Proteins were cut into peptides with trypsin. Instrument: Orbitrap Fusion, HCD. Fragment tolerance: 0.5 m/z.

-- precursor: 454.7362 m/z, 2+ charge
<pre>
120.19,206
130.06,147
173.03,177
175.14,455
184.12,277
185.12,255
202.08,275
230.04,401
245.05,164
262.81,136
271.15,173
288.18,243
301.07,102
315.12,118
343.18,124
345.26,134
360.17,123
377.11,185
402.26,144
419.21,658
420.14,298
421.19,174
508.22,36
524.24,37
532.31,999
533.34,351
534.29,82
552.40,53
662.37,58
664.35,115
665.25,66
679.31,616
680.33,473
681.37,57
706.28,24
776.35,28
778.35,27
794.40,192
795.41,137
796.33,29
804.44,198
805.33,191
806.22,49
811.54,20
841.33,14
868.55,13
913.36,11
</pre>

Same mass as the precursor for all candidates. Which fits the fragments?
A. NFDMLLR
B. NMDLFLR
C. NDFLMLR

The peptide is NDFLMLR (C). Match counts for b and y ions: 6 for A, 3 for B and 8 for C.

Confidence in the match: 0.99
Matched peaks: 175.14 y1; 288.18 y2; 419.21 y3; 532.31 y4; 679.31 y5; 794.40 y6; 230.04 b2; 377.11 b3; 271.15 y2-17; 402.26 y3-17; 662.37 y5-17; 776.35 y6-18; 360.17 b3-17; 202.08 a2; 706.28 a6; 120.19 imm F; 533.34 y4 13C